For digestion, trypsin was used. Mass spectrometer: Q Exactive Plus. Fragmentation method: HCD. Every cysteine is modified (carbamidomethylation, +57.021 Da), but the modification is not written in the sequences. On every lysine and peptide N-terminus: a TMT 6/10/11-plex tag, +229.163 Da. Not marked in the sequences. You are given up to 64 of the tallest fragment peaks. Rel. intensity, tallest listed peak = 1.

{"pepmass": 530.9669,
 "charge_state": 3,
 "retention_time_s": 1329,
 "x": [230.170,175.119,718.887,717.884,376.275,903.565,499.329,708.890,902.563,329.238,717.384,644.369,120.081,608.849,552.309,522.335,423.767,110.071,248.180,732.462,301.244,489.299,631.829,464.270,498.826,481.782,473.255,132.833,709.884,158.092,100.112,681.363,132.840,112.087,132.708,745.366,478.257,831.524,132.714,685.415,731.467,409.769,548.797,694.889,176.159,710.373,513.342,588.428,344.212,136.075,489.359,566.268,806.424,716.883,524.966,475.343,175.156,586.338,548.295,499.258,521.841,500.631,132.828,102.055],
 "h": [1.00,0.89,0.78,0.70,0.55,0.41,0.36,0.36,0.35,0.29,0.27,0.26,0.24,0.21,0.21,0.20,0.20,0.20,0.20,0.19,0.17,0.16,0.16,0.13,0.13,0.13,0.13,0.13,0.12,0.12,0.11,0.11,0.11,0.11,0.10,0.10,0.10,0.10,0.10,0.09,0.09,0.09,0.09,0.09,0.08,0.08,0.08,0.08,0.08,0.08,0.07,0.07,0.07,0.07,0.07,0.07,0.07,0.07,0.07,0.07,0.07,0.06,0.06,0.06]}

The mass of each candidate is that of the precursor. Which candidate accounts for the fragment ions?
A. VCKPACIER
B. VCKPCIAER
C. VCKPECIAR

Candidate B.

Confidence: very high
Fragment annotation:
  175.12 y1+
  745.37 y6+
  631.83 y8++
  329.24 b1+
  423.77 b3++
  552.31 b5++
  608.85 b6++
  644.37 b7++
  708.89 b8++
  158.09 y1-NH3+
  301.24 a1+
  524.97 parent-H2O+++
  102.06 imm. E
  112.09 imm. R-NH3
  230.17 cleaved tag